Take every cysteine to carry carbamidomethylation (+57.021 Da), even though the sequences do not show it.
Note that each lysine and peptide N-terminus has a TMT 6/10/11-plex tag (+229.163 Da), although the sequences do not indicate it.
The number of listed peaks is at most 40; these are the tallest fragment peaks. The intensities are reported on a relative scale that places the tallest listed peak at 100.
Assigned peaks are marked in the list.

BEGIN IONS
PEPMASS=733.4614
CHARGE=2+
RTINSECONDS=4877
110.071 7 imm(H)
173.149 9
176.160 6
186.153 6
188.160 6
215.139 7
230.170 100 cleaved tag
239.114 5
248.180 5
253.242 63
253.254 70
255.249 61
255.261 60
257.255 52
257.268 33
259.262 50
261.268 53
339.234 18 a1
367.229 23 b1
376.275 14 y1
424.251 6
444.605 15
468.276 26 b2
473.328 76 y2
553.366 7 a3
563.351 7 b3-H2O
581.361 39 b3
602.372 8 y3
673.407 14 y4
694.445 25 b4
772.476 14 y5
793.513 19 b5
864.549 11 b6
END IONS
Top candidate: HTLIVAEPK
Match confidence: secure
Modified residues: only the fixed ones; Theoretical neutral mass: 1464.9070 Da; Matched intensity: 44%; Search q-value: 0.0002; Neutral mass: 1464.908 Da; Residues whose order the peaks leave open: none

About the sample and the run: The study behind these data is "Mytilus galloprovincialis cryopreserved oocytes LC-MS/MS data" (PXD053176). Sample: Mytilus galloprovincialis. Recorded for this sample: material: oocytes; multiplexed conditions: seawater control, DMSO 1.5 M, ethylene glycol 1.5 M, each cryoprotectant with flash freezing or monitored slow freezing; fraction: 5. The digestion used trypsin. The measurements were made on LTQ Orbitrap Elite.